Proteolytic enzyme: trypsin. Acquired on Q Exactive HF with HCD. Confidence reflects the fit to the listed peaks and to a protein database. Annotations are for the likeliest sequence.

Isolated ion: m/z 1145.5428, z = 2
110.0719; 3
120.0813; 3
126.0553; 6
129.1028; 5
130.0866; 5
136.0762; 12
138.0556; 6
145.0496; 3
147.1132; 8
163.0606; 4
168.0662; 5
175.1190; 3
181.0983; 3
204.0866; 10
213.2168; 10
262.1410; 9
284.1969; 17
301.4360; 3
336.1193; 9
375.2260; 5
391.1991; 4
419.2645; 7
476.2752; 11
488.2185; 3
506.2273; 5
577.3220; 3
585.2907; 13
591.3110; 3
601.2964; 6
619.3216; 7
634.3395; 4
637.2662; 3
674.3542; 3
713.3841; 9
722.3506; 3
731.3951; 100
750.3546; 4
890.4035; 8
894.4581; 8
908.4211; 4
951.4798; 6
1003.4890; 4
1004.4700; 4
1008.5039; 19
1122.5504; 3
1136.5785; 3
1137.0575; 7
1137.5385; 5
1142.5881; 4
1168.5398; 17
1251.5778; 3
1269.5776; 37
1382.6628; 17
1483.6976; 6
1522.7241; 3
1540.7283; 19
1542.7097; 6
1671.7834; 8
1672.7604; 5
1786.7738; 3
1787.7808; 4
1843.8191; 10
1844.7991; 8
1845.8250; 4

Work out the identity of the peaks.
y1 +K (147.1132), y2 +D (262.1410), y3 +L (375.2260), y4 +T (476.2752), y5 +T (577.3220), y6 +G (634.3395), y7 +P (731.3951), y8 +Y (894.4581), y9 +G (951.4798), y10 +G (1008.5039), y11 +C[+57.0215] (1168.5398), y12 +T (1269.5776), y13 +L (1382.6628), y14 +T (1483.6976), y15 +G (1540.7283), y16 +M (1671.7834), y17 +D (1786.7738), y18 +G (1843.8191), b3 +LGI (284.1969), b7 (750.3546), b9 +GT (908.4211), b11 +LT (1122.5504), y1-H2O (129.1028), y1-NH3 (130.0866), y7-H2O (713.3841), y12-H2O (1251.5778), y15-H2O (1522.7241), b6-H2O (601.2964), b9-H2O (890.4035), b10-H2O (1003.4890), a7 (722.3506), internal YGD (336.1193), internal GIYG (391.1991), internal PGTTLD (585.2907), immonium Y (136.0762), y17 isotope (1787.7808)

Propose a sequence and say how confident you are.
LGIYGDMGTLTC[+57.0215]GGYPGTTLDK, 0.99

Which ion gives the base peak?
The peak at m/z 731.3951 belongs to y7, i.e. the last 7 residues (PGTTLDK), charge 1+.